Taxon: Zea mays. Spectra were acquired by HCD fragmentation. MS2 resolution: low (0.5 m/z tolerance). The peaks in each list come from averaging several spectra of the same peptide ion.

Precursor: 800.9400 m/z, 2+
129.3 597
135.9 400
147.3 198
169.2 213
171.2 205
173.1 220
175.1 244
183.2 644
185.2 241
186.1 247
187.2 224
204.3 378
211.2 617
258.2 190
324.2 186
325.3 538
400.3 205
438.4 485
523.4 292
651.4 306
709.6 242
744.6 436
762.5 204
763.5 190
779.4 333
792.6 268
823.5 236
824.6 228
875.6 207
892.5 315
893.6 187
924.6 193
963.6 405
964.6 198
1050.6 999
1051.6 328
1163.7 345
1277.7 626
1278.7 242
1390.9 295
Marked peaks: y(1) +K 147.3, y(2) +G 204.3, y(6) 651.4, y(7) +Q 779.4, y(8) +L 892.5, y(9) +A 963.6, y(10) +S 1050.6, y(11) +L 1163.7, y(12) +N 1277.7, y(13) +I 1390.9, y(14)++ +P 744.6, b(2) +LP 211.2, b(3) +I 324.2, b(4) +N 438.4, b(7) +LSA 709.6, y(2)-H2O 186.1, y(7)-NH3 762.5, y(8)-NH3 875.6, a(2) 183.2, a(5) 523.4, y(8) M+1 893.6, y(9) M+1 964.6, y(10) M+1 1051.6, y(12) M+1 1278.7
Proposed peptide: LPINLSALQSC[+57.0215]SIGK (99%)
Chemical formula: C69H121N19O22S